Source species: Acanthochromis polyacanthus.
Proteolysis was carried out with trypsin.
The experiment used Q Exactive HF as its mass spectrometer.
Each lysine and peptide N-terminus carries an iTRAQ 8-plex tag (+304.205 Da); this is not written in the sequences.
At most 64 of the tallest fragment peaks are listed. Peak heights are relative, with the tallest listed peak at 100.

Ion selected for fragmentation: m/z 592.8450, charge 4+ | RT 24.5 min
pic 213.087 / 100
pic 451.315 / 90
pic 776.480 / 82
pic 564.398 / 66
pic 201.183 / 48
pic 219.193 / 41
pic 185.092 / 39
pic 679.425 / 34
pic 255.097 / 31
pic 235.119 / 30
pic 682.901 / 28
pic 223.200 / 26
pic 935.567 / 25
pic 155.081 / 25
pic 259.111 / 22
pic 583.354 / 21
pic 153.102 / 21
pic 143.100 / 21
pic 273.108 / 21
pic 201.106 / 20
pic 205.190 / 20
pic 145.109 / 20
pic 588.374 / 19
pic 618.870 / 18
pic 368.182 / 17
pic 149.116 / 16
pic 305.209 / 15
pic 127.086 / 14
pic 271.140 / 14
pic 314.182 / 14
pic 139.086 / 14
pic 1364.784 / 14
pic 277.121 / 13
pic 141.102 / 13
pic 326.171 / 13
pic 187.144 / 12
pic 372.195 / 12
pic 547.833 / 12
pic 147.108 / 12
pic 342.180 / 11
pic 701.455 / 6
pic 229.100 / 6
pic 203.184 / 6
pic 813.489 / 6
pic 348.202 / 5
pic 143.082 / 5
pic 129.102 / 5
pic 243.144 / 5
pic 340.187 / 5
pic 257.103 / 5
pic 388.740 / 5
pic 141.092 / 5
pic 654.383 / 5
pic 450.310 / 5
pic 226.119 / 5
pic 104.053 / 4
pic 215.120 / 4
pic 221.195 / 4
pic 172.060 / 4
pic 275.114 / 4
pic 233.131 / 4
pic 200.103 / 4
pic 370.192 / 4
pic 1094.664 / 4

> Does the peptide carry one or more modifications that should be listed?
No reportable modification.

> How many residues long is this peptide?
It has 18 residues.

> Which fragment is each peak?
451.315: y1 +K, 564.398: y2 +L, 679.425: y3 +D, 776.480: y4 +P, 388.740: y4++, 813.489: b5, 1094.664: b8 +PLA, 547.833: b8++, 583.354: b9++ +A, 618.870: b10++ +A, 654.383: b11++ +A, 1364.784: b12 +G, 682.901: b12++, 200.103: internal AAG, 226.119: internal AGP, 271.140: internal AAAG, 326.171: internal PDL, 104.053: imm(M), 305.209: whole tag

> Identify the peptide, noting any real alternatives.
* SRPPAPLAAAAGPMPDLK: 99%

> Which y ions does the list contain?
y1, y2, y3 and y4.

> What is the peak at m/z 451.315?
It is y1 at m/z 451.315: the last residue (K), charge 1+.

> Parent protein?
Microtubule-associated protein (A0A3Q1GZZ7), residues 169 to 186; number of other genes with the same peptide: 5.

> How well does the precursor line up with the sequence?
-2.1 ppm, based on a calculated m/z of 592.8462.